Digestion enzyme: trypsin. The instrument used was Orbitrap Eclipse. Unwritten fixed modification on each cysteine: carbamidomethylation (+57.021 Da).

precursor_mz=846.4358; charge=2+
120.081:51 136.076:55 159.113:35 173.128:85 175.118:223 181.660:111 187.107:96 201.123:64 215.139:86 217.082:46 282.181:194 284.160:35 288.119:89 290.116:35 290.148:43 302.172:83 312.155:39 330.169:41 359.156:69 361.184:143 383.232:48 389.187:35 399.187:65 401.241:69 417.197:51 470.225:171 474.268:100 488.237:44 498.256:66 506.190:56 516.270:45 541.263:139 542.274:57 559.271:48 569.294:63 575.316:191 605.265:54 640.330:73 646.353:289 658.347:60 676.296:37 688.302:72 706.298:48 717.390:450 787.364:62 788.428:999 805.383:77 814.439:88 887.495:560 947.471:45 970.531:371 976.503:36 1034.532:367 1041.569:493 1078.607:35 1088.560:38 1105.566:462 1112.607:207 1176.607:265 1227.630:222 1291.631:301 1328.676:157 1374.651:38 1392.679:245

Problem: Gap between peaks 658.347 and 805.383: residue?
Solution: The two peaks differ by 147.036; this matches methionine (M) with oxidation, residue mass 147.035.

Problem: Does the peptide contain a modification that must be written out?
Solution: Yes. Modification list: oxidation on M8.

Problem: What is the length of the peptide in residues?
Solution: 17 residues.

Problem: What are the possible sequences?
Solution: VSITDAAM[+15.9949]VAAATLADR - very strong, 99%

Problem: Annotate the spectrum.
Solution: a_2 159.113, internal SI-CO 173.128, y_1 175.118, b_2 187.107, internal SI 201.123, internal IT 215.139, internal TD 217.082, b_3-H2O 282.181, internal SIT-H2O 284.160, internal TDA 288.119, internal AAM[+15.9949] 290.116, y_2 290.148, internal SIT 302.172, internal ITD-H2O 312.155, internal ITD 330.169, internal TDAA 359.156, y_3 361.184, b_4-H2O 383.232, internal AAM[+15.9949]V 389.187, b_4 401.241, internal SITD 417.197, y_4 474.268, b_5-H2O 498.256, b_5 516.270, b_6-H2O 569.294, y_5 575.316, b_7-H2O 640.330, y_6 646.353, b_7 658.347, y_7 717.390, b_8-H2O 787.364, y_8 788.428, b_8 805.383, parent-CH4SO^2 814.439, y_9 887.495, y_10-CH4SO 970.531, y_10 1034.532, y_11-CH4SO 1041.569, y_11 1105.566, y_12-CH4SO 1112.607, y_12 1176.607, y_13-CH4SO 1227.630, y_13 1291.631, y_14-CH4SO 1328.676, y_14 1392.679